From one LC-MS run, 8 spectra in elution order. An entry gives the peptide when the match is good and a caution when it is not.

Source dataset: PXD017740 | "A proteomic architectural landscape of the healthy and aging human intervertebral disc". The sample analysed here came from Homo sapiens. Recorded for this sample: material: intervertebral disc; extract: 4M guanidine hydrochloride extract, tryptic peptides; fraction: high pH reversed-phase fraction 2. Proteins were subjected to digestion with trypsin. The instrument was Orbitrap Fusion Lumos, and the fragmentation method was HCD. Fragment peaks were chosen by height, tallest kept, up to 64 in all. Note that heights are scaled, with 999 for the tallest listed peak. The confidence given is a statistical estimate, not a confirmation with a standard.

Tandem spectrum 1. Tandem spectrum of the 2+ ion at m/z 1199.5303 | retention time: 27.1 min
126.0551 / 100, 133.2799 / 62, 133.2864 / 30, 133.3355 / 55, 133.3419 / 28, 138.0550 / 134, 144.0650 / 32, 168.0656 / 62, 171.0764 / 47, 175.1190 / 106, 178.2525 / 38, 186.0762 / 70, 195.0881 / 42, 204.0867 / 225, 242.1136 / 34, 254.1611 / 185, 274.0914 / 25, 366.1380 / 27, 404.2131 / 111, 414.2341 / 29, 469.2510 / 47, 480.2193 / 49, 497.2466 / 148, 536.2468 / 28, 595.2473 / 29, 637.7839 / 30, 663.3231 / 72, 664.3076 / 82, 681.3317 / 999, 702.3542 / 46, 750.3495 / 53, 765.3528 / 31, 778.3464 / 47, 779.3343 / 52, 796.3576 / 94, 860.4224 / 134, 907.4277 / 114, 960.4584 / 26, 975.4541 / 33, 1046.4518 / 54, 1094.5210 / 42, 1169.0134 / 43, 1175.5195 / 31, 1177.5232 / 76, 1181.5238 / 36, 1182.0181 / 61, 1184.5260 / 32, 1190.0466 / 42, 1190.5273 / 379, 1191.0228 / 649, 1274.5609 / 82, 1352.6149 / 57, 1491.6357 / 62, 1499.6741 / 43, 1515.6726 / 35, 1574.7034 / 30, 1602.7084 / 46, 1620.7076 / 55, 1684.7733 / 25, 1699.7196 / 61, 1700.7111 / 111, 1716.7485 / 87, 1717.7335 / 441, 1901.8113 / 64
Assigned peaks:
ion	m/z
y1 +R	175.1190
y6	796.3576
y8 +SY	1046.4518
y13	1491.6357
y15 +PE	1717.7335
y17 +PS	1901.8113
b2 +RP	254.1611
b5 +GGE	497.2466
b7 +PS	681.3317
b9 +PE	907.4277
b14	1352.6149
b16 +SY	1602.7084
b17 +N	1716.7485
y4-NH3	536.2468
y6-H2O	778.3464
y6-NH3	779.3343
y15-NH3	1700.7111
b5-NH3	480.2193
b7-H2O	663.3231
b7-NH3	664.3076
b17-NH3	1699.7196
a5	469.2510
a16	1574.7034
parent-H2O 2+	1190.5273
parent-NH3 2+	1191.0228
Hits:
- RPGGEPSPEGTTGQ[Deamidated]SYNQ[Deamidated]YSQR: tentative, 40%
- RPGGEPSPEGTTGQ[Deamidated]SYNQYSQ[Deamidated]R: tentative, 40%
- RPGGEPSPEGTTGQ[Deamidated]SYN[Deamidated]QYSQR: doubtful, 10%
Positional isomers that this scan does not fully resolve.

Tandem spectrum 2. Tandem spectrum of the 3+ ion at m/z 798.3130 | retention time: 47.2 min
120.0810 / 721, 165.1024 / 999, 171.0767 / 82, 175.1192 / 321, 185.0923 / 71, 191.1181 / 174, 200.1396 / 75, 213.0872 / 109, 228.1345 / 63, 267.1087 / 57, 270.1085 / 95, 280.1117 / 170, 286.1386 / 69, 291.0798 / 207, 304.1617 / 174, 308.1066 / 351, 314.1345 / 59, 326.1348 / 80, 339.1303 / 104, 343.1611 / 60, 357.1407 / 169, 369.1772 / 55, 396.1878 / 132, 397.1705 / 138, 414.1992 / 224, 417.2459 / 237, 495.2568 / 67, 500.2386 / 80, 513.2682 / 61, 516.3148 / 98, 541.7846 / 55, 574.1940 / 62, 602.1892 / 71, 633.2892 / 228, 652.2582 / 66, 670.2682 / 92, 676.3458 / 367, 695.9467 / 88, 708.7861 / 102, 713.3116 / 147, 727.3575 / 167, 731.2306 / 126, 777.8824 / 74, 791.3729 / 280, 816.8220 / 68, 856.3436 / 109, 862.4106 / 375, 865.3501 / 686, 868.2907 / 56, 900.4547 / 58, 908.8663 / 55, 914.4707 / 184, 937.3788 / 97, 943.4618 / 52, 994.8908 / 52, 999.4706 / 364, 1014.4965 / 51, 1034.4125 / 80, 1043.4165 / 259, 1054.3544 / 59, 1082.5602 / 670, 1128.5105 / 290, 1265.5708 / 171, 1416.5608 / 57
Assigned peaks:
ion	m/z
y1 +R	175.1192
y2 +E	304.1617
y3 +L	417.2459
y4 +V	516.3148
y5 +C[Carbamidomethyl]	676.3458
y6 +D	791.3729
y6 2+	396.1878
y7 +A	862.4106
y8 +H	999.4706
y8 2+	500.2386
y9 +E	1128.5105
y10 +H	1265.5708
y10 2+	633.2892
y11 +C[Trioxidation]	1416.5608
y11 2+	708.7861
y13 2+ +SE	816.8220
y14 2+ +P	865.3501
y15 2+ +S	908.8663
y16 2+ +G	937.3788
y17 2+ +D	994.8908
y18 2+ +P	1043.4165
y18 3+	695.9467
b2 +FC[Carbamidomethyl]	308.1066
y14-H2O 2+	856.3436
y18-H2O 2+	1034.4125
a2	280.1117
int. SP	185.0923
int. PD	213.0872
int. HE	267.1087
int. PDG	270.1085
int. PSE	314.1345
int. PDGS	357.1407
int. PSEC[Trioxidation]H	602.1892
int. PSEC[Trioxidation]HE	731.2306
imm F	120.0810
Hits:
- FC[Carbamidomethyl]PDGSPSEC[Trioxidation]HEHADC[Carbamidomethyl]VLER: fairly confident, 90%

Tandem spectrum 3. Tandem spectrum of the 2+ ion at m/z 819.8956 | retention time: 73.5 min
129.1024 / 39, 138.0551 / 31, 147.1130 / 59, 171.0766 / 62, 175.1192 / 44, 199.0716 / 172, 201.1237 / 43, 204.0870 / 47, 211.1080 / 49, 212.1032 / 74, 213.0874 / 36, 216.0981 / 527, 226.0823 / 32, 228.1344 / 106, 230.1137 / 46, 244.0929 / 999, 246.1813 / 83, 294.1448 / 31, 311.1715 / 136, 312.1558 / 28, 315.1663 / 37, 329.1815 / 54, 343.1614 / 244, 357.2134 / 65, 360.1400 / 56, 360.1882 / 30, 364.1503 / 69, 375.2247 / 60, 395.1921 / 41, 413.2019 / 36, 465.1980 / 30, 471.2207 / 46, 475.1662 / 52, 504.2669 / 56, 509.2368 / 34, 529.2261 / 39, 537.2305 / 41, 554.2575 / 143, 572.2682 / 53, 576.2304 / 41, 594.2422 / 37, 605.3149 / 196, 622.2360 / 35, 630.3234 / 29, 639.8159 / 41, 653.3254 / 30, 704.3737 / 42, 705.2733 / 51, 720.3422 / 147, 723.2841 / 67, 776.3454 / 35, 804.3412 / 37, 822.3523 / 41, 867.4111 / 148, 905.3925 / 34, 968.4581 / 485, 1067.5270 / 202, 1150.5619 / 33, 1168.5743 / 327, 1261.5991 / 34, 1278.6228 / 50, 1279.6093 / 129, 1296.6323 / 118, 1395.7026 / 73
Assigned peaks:
ion	m/z
y1 +K	147.1130
y2 +V	246.1813
y3 +E	375.2247
y4 +E	504.2669
y5 +T	605.3149
y6 +D	720.3422
y7 +F	867.4111
y8 +T	968.4581
y9 +V	1067.5270
y10 +T	1168.5743
y11 +Q	1296.6323
y12 +V	1395.7026
b2 +[Carbamidomethyl]-GE	244.0929
b3 +V	343.1614
b4 +Q	471.2207
b5 +T	572.2682
y1-H2O	129.1024
y3-H2O	357.2134
y10-H2O	1150.5619
y11-H2O	1278.6228
y11-NH3	1279.6093
y11-H2O 2+	639.8159
b2-H2O	226.0823
b5-H2O	554.2575
b6-H2O	653.3254
a2	216.0981
a3	315.1663
int. TV	201.1237
int. QT-H2O	212.1032
int. VQ	228.1344
int. QT	230.1137
int. VQT-H2O	311.1715
int. VQT	329.1815
int. TEE	360.1400
int. TFD	364.1503
int. TFDT	465.1980
int. DTEE	475.1662
Hits:
- [Carbamidomethyl]-GEVQTVTFDTEEVK: leaning, 65%
- GE[Carbamidomethyl]VQTVTFDTEEVK: doubtful, 5%
Positional isomers that this scan does not fully resolve.

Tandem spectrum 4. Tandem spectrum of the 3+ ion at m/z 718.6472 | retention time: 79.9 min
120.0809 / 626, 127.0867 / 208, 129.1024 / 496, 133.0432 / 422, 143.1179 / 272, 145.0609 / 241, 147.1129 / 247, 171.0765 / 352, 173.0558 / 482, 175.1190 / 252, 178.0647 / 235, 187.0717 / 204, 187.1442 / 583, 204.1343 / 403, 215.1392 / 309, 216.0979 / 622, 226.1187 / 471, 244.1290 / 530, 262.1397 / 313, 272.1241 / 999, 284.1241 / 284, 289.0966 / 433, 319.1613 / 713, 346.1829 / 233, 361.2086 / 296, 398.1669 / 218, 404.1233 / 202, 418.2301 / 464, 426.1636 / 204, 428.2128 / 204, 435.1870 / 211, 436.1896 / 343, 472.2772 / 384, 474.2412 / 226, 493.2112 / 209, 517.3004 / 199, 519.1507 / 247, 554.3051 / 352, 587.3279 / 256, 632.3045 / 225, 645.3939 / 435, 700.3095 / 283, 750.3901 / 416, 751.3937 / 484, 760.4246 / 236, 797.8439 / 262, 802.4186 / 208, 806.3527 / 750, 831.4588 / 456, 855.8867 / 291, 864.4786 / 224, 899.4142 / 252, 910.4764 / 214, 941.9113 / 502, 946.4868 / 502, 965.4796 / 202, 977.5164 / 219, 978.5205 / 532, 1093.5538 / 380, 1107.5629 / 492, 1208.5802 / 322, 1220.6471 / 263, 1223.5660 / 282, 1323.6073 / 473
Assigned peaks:
ion	m/z
y1 +K	147.1129
y2 +D[Carbamidomethyl]	319.1613
y3 +V	418.2301
y4 +V	517.3004
y5 +K	645.3939
y6 +D	760.4246
y7 +A	831.4588
y8 +D	946.4868
y9 +F	1093.5538
y10 +D	1208.5802
y11 +D	1323.6073
y13 2+ +C[Carbamidomethyl]Q	806.3527
y14 2+ +V	855.8867
y16 2+ +GD	941.9113
b2 +DG	173.0558
b3 +V	272.1241
y1-H2O	129.1024
y13-NH3 2+	797.8439
b5-H2O	426.1636
a2	145.0609
a3	244.1290
int. DA	187.0717
int. C[Carbamidomethyl]Q	289.0966
int. C[Carbamidomethyl]QD	404.1233
int. C[Carbamidomethyl]QDD	519.1507
imm F	120.0809
imm C(cam)	133.0432
Hits:
- DGVGDVC[Carbamidomethyl]QDDFDADKVVD[Carbamidomethyl]K: doubtful, 35%
- DGVGDVC[Carbamidomethyl]QDDFDADK[Carbamidomethyl]VVDK: doubtful, 30%
Positional isomers that this scan does not fully resolve.

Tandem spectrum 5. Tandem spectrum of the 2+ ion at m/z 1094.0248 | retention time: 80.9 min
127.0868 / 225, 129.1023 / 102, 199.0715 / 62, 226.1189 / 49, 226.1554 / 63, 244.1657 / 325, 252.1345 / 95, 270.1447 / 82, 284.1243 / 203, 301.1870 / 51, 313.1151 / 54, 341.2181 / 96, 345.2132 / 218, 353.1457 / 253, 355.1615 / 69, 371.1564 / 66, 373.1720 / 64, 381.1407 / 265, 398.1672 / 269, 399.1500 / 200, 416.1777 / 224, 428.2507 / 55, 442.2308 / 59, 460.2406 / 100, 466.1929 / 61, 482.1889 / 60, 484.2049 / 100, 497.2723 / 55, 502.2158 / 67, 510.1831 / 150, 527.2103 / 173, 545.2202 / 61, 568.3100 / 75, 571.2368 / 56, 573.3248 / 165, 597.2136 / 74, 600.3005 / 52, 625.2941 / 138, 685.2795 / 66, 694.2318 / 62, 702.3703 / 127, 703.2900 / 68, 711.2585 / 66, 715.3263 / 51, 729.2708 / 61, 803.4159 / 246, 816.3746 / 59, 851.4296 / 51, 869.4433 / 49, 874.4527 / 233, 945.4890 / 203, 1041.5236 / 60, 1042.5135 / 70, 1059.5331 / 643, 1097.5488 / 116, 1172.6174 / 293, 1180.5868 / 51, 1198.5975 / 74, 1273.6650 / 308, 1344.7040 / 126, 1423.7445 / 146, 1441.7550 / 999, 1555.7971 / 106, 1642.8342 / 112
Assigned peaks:
ion	m/z
y2 +PK	244.1657
y3 +T	345.2132
y4 +D	460.2406
y5 +L	573.3248
y6 +E	702.3703
y7 +T	803.4159
y8 +A	874.4527
y9 +A	945.4890
y10 +N	1059.5331
y11 +I	1172.6174
y12 +T	1273.6650
y13 +A	1344.7040
y14 +P	1441.7550
y15 +N	1555.7971
y16 +S	1642.8342
b3 +EDK[Carbamyl]	416.1777
b4 +E	545.2202
y1-H2O	129.1023
y2-H2O	226.1554
y4-H2O	442.2308
y10-H2O	1041.5236
y10-NH3	1042.5135
y14-H2O	1423.7445
b3-H2O	398.1672
b3-NH3	399.1500
b4-H2O	527.2103
b6-NH3	729.2708
int. PAT-H2O	252.1345
int. PAT	270.1447
int. AATE	373.1720
int. PATIN	497.2723
int. PATINA	568.3100
Hits:
- EDK[Carbamyl]ESNPATINAATELDTPK: fairly confident, 90%

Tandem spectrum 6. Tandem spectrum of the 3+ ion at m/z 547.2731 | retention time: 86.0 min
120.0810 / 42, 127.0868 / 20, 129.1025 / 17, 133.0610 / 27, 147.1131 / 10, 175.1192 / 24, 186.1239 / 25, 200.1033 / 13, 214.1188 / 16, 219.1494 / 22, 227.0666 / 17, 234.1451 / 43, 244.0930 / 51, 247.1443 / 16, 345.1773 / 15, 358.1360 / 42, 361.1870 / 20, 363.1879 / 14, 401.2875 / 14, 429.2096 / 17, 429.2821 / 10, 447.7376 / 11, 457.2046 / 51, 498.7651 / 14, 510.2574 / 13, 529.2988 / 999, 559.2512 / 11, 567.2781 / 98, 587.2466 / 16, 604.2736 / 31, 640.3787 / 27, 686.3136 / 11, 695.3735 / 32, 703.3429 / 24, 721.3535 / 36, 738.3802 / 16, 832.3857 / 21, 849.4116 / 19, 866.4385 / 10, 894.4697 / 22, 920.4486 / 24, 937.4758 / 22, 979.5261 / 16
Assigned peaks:
ion	m/z
y1 +K	147.1131
y2 +S	234.1451
y3 +E	363.1879
y4 +F	510.2574
y5 +G	567.2781
y6 +K[Carbamyl]	738.3802
y7 +Q	866.4385
y8 +A	937.4758
b2 +DQ	244.0930
b3 +N	358.1360
b4 +V	457.2046
b5 +F	604.2736
b6 +V	703.3429
y1-H2O	129.1025
y3-H2O	345.1773
y6-NH3	721.3535
y7-NH3	849.4116
y8-NH3	920.4486
b2-NH3	227.0666
b5-NH3	587.2466
b6-NH3	686.3136
a4	429.2096
int. NVF	361.1870
imm F	120.0810
Hits:
- DQNVFVAQK[Carbamyl]GFESK: fairly confident, 90%

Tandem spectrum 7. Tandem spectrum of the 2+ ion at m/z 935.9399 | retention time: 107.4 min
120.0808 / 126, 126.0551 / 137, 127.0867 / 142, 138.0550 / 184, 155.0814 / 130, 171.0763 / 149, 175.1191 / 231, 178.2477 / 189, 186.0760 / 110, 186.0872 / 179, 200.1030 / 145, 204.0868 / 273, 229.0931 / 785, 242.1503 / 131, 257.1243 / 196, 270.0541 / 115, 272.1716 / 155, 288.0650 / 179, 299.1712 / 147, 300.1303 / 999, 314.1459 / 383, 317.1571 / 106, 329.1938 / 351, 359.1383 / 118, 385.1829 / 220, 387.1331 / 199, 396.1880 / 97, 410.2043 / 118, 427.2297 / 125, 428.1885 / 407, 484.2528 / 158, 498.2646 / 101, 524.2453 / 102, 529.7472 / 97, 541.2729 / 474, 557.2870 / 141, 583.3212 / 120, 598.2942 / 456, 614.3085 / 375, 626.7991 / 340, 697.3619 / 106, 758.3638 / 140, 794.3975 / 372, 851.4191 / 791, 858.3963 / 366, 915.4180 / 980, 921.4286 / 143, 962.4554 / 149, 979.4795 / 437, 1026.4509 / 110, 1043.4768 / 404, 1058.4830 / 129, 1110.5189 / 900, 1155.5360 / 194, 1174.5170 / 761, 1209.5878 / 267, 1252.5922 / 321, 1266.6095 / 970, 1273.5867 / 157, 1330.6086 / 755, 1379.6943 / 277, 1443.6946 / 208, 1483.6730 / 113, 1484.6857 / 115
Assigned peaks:
ion	m/z
y1 +R	175.1191
y2 +P	272.1716
y3 +G	329.1938
y5 +PM	557.2870
y6 +G	614.3085
y8 +PM[Oxidation]	858.3963
y9 +G	915.4180
y10 +Q	1043.4768
y11 +M	1174.5170
y12 +V	1273.5867
y13 +G	1330.6086
y14 +L	1443.6946
b3 +[Carbamyl]-AGG	229.0931
b4 +A	300.1303
b5 +Q	428.1885
b6 +L	541.2729
b7 +G	598.2942
b8 +V	697.3619
y8-CH4SO	794.3975
y9-CH4SO	851.4191
y10-CH4SO	979.4795
y10-NH3	1026.4509
y11-CH4SO	1110.5189
y12-CH4SO	1209.5878
y13-CH4SO	1266.6095
y14-CH4SO	1379.6943
b6-NH3	524.2453
int. GP-CO	127.0867
int. GP	155.0814
int. QG	186.0872
int. AQ	200.1030
int. QL	242.1503
int. GAQ	257.1243
int. QLG	299.1712
int. GGAQ	314.1459
int. GPM[Oxidation]G	359.1383
Hits:
- [Carbamyl]-AGGAQLGVMQGPM[Oxidation]GPMGPR: tentative, 60%
- [Carbamyl]-AGGAQLGVMQGP[Oxidation]MGPMGPR: doubtful, 30%
Positional isomers that this scan does not fully resolve.

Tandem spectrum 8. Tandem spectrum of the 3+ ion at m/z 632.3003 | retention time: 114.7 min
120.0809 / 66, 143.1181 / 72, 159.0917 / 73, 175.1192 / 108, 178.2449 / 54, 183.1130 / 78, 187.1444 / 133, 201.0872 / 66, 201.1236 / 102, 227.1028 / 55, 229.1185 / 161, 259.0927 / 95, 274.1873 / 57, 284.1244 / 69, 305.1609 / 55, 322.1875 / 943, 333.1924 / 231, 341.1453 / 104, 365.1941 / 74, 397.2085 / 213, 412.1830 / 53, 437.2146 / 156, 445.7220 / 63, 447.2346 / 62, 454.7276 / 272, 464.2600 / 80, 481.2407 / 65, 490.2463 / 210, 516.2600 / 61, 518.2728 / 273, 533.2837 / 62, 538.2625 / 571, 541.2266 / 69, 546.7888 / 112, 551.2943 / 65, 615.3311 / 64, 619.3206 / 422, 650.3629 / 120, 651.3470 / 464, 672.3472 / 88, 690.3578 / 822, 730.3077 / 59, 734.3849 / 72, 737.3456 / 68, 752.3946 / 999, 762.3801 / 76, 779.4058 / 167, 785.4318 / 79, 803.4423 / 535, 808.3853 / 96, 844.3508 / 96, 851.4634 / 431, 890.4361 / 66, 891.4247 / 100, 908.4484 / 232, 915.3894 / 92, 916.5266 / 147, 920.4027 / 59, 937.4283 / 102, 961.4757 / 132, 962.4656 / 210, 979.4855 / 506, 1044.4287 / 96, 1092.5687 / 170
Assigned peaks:
ion	m/z
y1 +R	175.1192
y2 +F	322.1875
y3 +D	437.2146
y4 +T	538.2625
y5 +L	651.3470
y6 +T	752.3946
y7 +V	851.4634
b2 +ID	229.1185
b6	730.3077
b7 +N	844.3508
b8 +A	915.3894
b9 +E	1044.4287
y2-NH3	305.1609
y6-H2O	734.3849
a2	201.1236
imm F	120.0809
Hits:
- IDVC[Carbamidomethyl]P[Oxidation]ENAEVTLTDFR: leaning, 70%